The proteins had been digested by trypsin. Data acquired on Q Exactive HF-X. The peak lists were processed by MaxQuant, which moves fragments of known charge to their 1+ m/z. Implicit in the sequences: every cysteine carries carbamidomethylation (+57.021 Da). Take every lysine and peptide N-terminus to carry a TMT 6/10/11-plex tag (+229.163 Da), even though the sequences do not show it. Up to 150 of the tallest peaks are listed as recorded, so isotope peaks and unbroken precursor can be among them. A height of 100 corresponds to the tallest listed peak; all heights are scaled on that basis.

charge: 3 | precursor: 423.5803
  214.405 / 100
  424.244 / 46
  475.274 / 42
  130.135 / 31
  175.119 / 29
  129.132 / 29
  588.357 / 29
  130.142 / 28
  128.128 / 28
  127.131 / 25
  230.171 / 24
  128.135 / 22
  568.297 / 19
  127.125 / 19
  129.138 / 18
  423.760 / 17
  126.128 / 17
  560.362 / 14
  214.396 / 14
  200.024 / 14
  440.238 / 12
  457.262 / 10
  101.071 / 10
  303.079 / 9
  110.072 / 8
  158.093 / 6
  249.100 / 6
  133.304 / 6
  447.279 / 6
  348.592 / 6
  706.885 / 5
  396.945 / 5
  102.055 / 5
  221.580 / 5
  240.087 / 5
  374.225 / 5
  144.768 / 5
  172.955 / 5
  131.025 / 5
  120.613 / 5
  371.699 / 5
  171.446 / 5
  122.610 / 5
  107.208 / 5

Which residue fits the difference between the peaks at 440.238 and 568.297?
The gap amounts to 128.059; the matching residue is glutamine (Q) at residue mass 128.059.

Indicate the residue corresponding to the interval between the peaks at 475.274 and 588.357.
The two peaks differ by 113.083; this matches leucine or isoleucine (L/I), residue mass 113.084.

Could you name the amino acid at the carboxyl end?
Arginine (R).

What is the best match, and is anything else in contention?
#1 GSTLIQHQR (very high)

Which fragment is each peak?
175.119 y(1), 440.238 y(3), 568.297 y(4), 374.225 b(2), 475.274 b(3), 588.357 b(4), 158.093 y(1)-NH3, 457.262 b(3)-H2O, 447.279 a(3), 560.362 a(4), 101.071 immonium Q, 110.072 immonium H, 230.171 tag ion, 126.128 reporter ion, 127.125 reporter ion, 127.131 reporter ion, 128.128 reporter ion, 128.135 reporter ion, 129.132 reporter ion, 129.138 reporter ion, 130.135 reporter ion, 130.142 reporter ion

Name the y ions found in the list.
y1, y3 and y4.

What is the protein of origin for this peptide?
Zinc finger protein 768 (ZNF768, Q9H5H4), residues 273 to 281; the same sequence is also encoded elsewhere (other genes: 1).

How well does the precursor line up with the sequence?
Calculation gives m/z 423.5806, hence an error of -0.7 ppm.

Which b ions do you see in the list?
b2, b3 and b4.